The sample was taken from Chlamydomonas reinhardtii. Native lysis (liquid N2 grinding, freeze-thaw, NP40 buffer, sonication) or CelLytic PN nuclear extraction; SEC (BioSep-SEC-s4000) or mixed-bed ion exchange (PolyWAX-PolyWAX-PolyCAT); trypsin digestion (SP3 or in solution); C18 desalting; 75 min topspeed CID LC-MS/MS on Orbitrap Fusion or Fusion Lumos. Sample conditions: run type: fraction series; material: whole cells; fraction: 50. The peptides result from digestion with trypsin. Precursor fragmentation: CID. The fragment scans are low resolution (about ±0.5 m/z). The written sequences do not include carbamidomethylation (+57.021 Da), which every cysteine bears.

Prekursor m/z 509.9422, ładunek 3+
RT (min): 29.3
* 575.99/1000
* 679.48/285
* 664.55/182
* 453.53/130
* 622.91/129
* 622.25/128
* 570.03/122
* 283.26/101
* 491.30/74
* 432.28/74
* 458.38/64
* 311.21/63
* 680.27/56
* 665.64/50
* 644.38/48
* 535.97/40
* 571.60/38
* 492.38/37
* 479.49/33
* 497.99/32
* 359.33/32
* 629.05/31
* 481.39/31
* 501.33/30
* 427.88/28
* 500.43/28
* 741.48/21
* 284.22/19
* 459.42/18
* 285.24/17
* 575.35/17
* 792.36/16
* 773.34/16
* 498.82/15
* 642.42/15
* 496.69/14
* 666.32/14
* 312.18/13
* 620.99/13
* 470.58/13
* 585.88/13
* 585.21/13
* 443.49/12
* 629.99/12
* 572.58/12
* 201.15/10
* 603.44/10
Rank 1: AEANDKEQALVALR
Probability correct: 99%
Could also be: none found
PTMs: none | Elemental formula: C64H110N20O23 | Mass error: -0.3 ppm | Intensity explained: 15% | Bonds covered: 6 of 13 | Source protein: Uncharacterized protein (CHLRE_17g720450v5, A0A2K3CQA7) | Position in protein: 352-365 | Residues whose order the peaks leave open: A1-E2, N4-D5, K6-A9, A12-R14
Assigned peaks: 664.55: y12(2+); 458.38: y4; 535.97: b10(2+); 571.60: y5; 479.49: b9(2+); 359.33: y3; 629.05: y11(2+); 501.33: b5; 459.42: y4+i; 572.58: y5+i